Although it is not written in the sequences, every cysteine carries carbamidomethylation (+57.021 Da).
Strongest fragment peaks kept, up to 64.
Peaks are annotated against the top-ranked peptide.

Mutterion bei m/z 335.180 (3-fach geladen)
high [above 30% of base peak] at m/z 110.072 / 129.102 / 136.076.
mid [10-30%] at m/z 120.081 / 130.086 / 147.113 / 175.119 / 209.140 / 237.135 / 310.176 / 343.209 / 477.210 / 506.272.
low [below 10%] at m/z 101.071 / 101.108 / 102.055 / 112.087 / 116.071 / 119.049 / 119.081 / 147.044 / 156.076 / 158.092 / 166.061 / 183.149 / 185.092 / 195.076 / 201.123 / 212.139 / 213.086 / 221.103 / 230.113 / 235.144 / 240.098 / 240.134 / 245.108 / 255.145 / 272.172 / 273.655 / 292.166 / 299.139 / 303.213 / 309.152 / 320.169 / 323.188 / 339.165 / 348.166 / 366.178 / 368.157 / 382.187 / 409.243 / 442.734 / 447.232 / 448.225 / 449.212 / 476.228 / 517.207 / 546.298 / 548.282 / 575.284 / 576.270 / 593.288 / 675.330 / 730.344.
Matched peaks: 147.113 (y1 +K), 310.176 (y2 +Y), 409.243 (y3 +V), 546.298 (y4 +H), 273.655 (y4^2), 323.188 (y5^2 +V), 230.113 (b2 +TQ), 129.102 (y1-H2O), 130.086 (y1-NH3), 292.166 (y2-H2O), 442.734 (y7-H2O^2), 213.086 (b2-NH3), 339.165 (b6-NH3^2), 348.166 (int. EVH-H2O), 366.178 (int. EVH), 101.071 (immonium Q), 101.108 (immonium K), 102.055 (immonium E), 110.072 (immonium H), 136.076 (immonium Y)
Ranked matches:
1) TQEVHVYK (99%)
Formula: C45H70N12O14
Explained intensity: 56%
Bond coverage: 6 of 7
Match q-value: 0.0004
Protein: Mitochondrial import inner membrane translocase subunit TIM44 (tim44, Q1K930)
Measured neutral mass: 1002.518 Da

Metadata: The analysed material came from Neurospora crassa. Conditions of this sample: strain: FGSC 2489; genotype: wild type; medium: Vogel's salts, pre-grown on 2% sucrose; treatment: glucomannodextrins; dose: 2 mM; time: 2 minute. Proteins were digested with trypsin. Spectrometer: Q Exactive.